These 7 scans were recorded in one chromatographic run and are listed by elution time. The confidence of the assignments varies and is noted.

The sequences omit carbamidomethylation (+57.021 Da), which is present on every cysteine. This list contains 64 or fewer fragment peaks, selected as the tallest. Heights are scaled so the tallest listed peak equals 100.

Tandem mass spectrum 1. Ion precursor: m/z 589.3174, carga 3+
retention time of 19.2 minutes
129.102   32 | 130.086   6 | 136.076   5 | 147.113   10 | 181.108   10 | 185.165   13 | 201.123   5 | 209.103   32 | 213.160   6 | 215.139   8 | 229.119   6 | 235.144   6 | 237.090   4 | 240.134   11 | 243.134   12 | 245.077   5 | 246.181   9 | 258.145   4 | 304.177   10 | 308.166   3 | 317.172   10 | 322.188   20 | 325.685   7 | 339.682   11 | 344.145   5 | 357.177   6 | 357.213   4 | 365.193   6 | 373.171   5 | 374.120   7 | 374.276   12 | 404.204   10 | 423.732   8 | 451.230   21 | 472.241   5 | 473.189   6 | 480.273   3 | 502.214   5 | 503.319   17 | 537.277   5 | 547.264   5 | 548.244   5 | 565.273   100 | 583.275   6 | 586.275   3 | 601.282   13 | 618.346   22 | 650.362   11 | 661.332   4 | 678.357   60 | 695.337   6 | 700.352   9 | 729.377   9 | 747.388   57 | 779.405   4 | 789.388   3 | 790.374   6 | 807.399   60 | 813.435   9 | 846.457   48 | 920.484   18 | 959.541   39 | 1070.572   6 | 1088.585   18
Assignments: y1-H2O at 129.10 | y1-NH3 at 130.09 | y1 at 147.11 | b2 at 201.12 | b6++ at 339.68 | y5-H2O++ at 357.21 | b7++ at 404.20 | y6++ at 423.73 | y7++ at 480.27 | b6-NH3 at 661.33 | b6 at 678.36 | b7-H2O at 789.39 | b7-NH3 at 790.37 | b7 at 807.40 | y6 at 846.46 | b8 at 920.48 | y7 at 959.54 | y8-H2O at 1070.57 | y8 at 1088.59
Candidate peptides:
  ISAFMKELDRELWK, probability 35%
Measured neutral mass: 1764.930 Da

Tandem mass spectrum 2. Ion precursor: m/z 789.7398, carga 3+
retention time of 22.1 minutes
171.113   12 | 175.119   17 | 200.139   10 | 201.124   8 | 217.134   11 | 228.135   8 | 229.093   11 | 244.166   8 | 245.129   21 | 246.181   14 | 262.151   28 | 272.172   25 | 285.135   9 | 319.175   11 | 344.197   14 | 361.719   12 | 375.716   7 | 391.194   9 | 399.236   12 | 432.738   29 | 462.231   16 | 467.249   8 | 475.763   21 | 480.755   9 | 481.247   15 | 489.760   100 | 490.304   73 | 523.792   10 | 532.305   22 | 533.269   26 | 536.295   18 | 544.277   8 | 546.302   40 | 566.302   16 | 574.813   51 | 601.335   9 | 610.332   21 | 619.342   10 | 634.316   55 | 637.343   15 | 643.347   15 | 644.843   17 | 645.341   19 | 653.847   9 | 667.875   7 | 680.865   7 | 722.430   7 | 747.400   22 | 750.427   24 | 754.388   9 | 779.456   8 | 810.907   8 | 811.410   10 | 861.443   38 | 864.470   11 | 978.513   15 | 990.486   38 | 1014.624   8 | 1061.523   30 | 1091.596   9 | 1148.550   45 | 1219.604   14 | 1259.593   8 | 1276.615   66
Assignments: none made
Candidate peptides: no reliable match
Measured neutral mass: 2366.198 Da

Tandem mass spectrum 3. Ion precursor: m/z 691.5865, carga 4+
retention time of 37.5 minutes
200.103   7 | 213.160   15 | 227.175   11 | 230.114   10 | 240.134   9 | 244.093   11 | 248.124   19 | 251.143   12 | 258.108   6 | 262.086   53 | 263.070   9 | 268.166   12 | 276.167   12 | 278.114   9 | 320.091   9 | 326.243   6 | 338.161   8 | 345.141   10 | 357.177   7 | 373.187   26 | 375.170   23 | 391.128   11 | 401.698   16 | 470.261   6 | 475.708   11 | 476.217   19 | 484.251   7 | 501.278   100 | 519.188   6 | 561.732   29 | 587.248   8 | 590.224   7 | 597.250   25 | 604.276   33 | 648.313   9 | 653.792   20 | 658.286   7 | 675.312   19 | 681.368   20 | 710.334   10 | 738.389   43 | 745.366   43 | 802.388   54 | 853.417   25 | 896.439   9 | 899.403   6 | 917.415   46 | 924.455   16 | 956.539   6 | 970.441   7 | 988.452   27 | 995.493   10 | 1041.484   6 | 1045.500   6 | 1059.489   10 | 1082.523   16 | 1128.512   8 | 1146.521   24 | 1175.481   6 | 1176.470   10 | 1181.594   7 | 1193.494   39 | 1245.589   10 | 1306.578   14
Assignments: none made
Candidate peptides: no peptide assigned
Measured neutral mass: 2762.317 Da

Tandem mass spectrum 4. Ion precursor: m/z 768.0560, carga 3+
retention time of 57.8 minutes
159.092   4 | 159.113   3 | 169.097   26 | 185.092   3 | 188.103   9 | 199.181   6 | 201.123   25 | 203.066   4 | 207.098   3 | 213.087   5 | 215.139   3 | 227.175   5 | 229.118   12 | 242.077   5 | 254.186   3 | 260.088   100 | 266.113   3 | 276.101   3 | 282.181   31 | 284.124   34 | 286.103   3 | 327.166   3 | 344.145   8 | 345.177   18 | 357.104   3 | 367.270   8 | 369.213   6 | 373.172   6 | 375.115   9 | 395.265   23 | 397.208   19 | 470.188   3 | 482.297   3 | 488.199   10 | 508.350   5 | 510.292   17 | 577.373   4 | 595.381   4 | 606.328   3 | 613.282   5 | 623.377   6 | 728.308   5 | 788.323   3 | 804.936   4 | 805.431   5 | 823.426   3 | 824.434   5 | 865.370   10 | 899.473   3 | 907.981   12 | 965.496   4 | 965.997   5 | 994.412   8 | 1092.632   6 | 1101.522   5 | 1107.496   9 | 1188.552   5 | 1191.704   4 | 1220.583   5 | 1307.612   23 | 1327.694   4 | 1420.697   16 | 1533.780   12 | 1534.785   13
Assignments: none made
Candidate peptides: unknown
Measured neutral mass: 2301.146 Da

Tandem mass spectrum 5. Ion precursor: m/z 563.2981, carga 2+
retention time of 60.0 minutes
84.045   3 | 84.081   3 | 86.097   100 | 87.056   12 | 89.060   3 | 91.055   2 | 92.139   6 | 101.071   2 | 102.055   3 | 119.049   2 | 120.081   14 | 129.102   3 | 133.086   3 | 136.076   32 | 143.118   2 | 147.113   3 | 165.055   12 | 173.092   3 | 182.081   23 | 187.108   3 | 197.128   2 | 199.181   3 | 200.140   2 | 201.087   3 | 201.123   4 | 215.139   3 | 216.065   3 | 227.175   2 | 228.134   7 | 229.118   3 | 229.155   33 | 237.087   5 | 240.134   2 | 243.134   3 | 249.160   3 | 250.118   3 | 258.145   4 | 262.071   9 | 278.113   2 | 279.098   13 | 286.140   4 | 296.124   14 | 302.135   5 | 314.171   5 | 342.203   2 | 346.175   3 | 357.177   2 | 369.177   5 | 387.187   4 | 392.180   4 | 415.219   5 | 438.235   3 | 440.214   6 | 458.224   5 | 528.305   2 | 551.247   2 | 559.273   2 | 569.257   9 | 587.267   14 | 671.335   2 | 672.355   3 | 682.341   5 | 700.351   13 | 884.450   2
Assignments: none made
Candidate peptides: no peptide assigned
Measured neutral mass: 1124.582 Da

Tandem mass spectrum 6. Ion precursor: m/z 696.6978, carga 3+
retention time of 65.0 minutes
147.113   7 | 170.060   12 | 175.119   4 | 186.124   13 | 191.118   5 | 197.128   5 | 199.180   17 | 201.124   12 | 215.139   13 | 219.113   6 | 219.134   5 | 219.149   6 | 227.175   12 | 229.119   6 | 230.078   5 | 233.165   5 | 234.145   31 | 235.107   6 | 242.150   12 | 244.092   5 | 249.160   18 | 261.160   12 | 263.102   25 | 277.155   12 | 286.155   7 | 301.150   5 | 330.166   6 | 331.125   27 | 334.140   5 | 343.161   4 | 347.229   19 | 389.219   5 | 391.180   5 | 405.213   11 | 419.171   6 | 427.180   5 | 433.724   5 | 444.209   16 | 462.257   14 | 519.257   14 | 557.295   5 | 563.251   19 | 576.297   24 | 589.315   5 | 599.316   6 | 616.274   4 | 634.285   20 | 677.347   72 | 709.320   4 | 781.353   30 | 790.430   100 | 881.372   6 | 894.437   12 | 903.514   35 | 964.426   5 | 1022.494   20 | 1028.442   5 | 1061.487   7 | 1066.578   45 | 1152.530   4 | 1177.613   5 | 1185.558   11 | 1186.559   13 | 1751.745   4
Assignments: none made
Candidate peptides: unassigned
Measured neutral mass: 2087.072 Da

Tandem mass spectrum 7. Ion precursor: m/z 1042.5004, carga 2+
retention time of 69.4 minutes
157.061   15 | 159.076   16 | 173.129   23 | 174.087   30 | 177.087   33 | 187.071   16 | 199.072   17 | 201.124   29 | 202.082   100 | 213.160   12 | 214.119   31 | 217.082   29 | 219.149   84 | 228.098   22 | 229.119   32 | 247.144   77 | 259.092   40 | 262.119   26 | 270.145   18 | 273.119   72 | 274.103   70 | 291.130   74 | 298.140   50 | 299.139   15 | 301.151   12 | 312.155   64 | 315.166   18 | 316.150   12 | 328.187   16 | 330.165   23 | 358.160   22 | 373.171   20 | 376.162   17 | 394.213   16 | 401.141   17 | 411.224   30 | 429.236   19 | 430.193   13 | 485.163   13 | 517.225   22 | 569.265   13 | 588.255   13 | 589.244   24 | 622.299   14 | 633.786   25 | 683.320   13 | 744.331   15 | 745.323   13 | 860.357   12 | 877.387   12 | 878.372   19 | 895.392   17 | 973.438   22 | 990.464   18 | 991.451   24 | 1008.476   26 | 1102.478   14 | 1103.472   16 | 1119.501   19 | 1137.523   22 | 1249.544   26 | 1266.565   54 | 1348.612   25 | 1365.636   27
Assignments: none made
Candidate peptides: none found
Measured neutral mass: 2082.986 Da

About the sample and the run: The sample: organism: SEM1b microbial consortium (Ruminiclostridium thermocellum, Coprothermobacter proteolyticus, Methanothermobacter thermautotrophicus and others); material: cells from culture; medium: spruce cellulose medium; time: 38 h. Digestion enzyme: trypsin. Recorded with HCD fragmentation (instrument: Q Exactive).